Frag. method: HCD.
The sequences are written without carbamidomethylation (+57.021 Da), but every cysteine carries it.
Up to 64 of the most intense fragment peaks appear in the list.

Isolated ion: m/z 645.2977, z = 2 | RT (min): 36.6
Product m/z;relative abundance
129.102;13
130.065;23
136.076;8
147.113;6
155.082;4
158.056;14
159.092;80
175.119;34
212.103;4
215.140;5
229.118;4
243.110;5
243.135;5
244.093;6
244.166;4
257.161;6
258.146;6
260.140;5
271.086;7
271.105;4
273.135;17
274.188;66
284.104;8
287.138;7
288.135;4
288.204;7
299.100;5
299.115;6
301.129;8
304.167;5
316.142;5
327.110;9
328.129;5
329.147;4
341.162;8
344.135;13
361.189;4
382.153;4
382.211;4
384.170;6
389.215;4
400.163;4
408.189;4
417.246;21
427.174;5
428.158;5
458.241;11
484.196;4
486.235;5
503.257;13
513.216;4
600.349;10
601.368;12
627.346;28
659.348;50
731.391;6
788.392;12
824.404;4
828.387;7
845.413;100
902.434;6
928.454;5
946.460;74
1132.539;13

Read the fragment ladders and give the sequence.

From precursor m/z 645.2977 and charge 2+, the neutral mass comes to 1288.581 Da.

y ladder (C-terminus first), start = water + proton (19.018):
y1 175.119: +156.101 = R
y2 274.188: +99.069 = V
y3 389.215: +115.027 = D
y4 503.257: +114.042 = N
y ion 659.348: +156.091 = a mass that would fit R, or G + V
y ion 788.392: +129.044 = E
y ion 845.413: +57.021 = G
y ion 946.460: +101.047 = T
y ion 1132.539: +186.079 = W
From the last y ion to the intact peptide (MH+): 157.05 = N with the terminal +43.01

Here is the b series, read from the N-terminus and starting from a proton (1.007):
b1 158.056: +157.049 = N with the terminal +43.01
b2 344.135: +186.079 = W

Result: [Carbamyl]-NWTGE(156.091 Da)NDVR, incomplete where a mass is shown.

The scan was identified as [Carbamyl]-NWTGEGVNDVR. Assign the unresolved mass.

GV accounts for the 156.091 gap (calc. 156.090).
Peptide mass: 1288.580 Da (calculated).

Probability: 99%
Fragment ions: 158.06 b1, 159.09 immonium W, 175.12 y1, 244.09 internal GEG, 257.16 y2-NH3, 260.14 internal WT-CO, 274.19 y2, 288.14 internal WT, 316.14 a2, 327.11 b2-NH3, 329.15 internal VND, 344.14 b2, 389.22 y3, 427.17 b3-H2O, 428.16 b3-NH3, 484.20 b4-H2O, 486.24 y4-NH3, 503.26 y4, 659.35 y6, 788.39 y7, 828.39 y8-NH3, 845.41 y8, 928.45 y9-H2O, 946.46 y9, 1132.54 y10